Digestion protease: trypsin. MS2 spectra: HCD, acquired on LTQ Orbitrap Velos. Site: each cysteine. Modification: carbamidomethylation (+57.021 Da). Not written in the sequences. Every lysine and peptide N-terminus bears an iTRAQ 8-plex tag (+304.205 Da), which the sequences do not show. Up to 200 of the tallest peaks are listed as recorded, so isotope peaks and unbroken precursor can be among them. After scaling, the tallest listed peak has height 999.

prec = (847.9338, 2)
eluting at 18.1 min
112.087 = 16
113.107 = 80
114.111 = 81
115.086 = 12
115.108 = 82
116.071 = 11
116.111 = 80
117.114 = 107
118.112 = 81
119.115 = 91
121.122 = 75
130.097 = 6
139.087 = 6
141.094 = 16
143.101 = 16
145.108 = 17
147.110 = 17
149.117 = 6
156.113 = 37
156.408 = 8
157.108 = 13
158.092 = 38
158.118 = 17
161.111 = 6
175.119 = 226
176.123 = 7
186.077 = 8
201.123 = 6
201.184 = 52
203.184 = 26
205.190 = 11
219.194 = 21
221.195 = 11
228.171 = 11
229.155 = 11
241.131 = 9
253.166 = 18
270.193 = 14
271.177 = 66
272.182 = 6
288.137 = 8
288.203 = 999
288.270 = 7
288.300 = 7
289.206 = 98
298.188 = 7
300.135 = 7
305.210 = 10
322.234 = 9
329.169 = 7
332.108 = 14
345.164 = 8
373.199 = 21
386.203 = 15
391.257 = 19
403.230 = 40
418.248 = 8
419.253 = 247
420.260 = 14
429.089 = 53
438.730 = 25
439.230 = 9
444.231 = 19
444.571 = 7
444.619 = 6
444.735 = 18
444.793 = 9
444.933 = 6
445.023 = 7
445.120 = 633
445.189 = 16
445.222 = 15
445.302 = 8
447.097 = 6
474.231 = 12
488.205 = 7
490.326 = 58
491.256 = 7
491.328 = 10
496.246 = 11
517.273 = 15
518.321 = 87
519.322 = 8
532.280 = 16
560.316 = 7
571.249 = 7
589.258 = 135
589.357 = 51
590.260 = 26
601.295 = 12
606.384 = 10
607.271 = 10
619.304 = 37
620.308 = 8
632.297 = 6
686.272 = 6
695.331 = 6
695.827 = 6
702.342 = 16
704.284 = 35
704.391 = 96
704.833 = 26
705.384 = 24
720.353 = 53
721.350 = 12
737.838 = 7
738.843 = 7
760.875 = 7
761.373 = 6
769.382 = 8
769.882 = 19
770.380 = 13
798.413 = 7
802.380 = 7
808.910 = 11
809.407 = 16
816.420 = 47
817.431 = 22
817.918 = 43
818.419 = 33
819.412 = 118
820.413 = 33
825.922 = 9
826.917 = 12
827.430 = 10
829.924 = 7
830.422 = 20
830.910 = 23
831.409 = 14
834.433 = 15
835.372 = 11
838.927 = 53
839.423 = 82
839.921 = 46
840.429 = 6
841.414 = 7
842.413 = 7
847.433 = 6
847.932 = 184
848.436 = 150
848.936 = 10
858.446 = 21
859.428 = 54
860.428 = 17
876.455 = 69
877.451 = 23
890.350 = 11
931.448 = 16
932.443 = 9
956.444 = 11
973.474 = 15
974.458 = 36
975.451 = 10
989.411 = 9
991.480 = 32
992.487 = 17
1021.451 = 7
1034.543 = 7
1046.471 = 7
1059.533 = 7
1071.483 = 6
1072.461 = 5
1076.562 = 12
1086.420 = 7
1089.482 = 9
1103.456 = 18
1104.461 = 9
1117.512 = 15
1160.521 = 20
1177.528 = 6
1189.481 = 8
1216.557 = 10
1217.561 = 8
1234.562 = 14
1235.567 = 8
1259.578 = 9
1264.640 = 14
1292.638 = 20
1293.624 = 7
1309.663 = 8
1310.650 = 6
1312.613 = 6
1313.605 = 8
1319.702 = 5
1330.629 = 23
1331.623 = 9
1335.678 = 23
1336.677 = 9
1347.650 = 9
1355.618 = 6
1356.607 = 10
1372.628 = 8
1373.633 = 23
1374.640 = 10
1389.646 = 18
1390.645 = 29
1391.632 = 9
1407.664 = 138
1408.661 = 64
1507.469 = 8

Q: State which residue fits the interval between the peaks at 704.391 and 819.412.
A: Gap of 115.021 observed, consistent with residue mass 115.027 for aspartate (D).

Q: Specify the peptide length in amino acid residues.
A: 12 residues long.

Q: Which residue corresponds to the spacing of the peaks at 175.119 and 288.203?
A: Measured gap 113.084 versus residue mass 113.084: a match to leucine or isoleucine (L/I).

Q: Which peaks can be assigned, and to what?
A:
112.09	imm. R-NH3
113.11	reporter
114.11	reporter
115.11	reporter
116.11	reporter
117.11	reporter
118.11	reporter
119.12	reporter
121.12	reporter
157.11	y1-H2O+
158.09	y1-NH3+
175.12	y1+
176.12	y1+ 13C
270.19	y2-H2O+
271.18	y2-NH3+
272.18	y2-NH3+ 13C
288.20	y2+
289.21	y2+ 13C
305.21	intact tag
332.11	int. DDT
386.20	y3-NH3+
391.26	a1+
403.23	y3+
419.25	b1+
420.26	b1+ 13C
438.73	y7++
439.23	y7++ 13C
445.19	int. SEDL
474.23	int. TRSE
488.21	int. DDTR
490.33	a2+
491.33	a2+ 13C
496.25	y8++
518.32	b2+
519.32	b2+ 13C
589.36	b3+
601.30	y5-H2O+
619.30	y5+
620.31	y5+ 13C
695.33	b10-H2O++
695.83	b10-NH3++
704.39	b4+
705.38	b4+ 13C
760.88	b11++
761.37	b11++ 13C
802.38	b5-NH3+
819.41	b5+
820.41	b5+ 13C
838.93	p-H2O++
839.42	p-NH3++
839.92	p-NH3++ 13C
840.43	p-NH3++ 13C2
847.93	p++
848.44	p++ 13C
848.94	p++ 13C2
858.45	y7-H2O+
859.43	y7-NH3+
860.43	y7-NH3+ 13C
876.46	y7+
877.45	y7+ 13C
973.47	y8-H2O+
974.46	y8-NH3+
975.45	y8-NH3+ 13C
991.48	y8+
992.49	y8+ 13C
1059.53	b7-NH3+
1076.56	b7+
1089.48	y9-NH3+
1160.52	y10-NH3+
1259.58	y11-NH3+
1264.64	a9+
1292.64	b9+
1293.62	b9+ 13C
1389.65	b10-H2O+
1390.65	b10-NH3+
1391.63	b10-NH3+ 13C
1407.66	b10+
1408.66	b10+ 13C

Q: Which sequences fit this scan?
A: NVADDTRSEDLR (prob. 0.99)

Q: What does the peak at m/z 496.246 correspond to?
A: m/z: 496.246 | Ion: y8++ | Description: the last 8 residues (DTRSEDLR), charge 2+

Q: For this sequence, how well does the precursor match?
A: We calculate m/z 847.9342, so the error is -0.4 ppm.

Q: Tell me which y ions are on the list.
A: y1, y2, y3, y5, y7 and y8.

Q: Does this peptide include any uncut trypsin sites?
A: The chain stayed uncut after R7, which makes 1.